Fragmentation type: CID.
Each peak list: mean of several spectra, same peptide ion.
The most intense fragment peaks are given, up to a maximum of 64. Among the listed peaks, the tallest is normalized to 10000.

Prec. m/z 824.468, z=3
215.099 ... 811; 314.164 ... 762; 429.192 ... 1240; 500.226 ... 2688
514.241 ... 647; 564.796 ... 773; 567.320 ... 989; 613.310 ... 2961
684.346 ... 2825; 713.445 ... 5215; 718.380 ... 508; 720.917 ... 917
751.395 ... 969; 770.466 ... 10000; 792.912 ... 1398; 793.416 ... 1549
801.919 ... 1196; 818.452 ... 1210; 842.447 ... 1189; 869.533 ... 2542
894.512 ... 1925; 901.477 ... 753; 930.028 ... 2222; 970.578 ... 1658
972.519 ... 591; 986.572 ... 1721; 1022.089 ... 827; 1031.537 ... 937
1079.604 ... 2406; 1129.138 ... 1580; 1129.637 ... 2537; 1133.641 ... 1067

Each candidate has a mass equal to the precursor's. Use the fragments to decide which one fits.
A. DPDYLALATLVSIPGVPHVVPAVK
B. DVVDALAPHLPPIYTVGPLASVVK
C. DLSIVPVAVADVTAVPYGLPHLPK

Candidate B, DVVDALAPHLPPIYTVGPLASVVK. Count the b and y ions that match: 0 for A, 23 for B and 3 for C.

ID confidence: confident
What each peak is: y7 713.445; y8 770.466; y9 869.533; y10 970.578; y11 1133.641; y11²⁺ 567.320; y14²⁺ 720.917; y17²⁺ 894.512; y18²⁺ 930.028; y19²⁺ 986.572; y20²⁺ 1022.089; y21²⁺ 1079.604; y22²⁺ 1129.138; b2 215.099; b3 314.164; b4 429.192; b5 500.226; b6 613.310; b7 684.346; b10 1031.537; b11²⁺ 564.796; b14²⁺ 751.395; b15²⁺ 801.919; b15-H2O²⁺ 792.912; b16-H2O²⁺ 842.447; p-H2O³⁺ 818.452; b15-H2O²⁺ isotope 793.416; y22²⁺ isotope 1129.637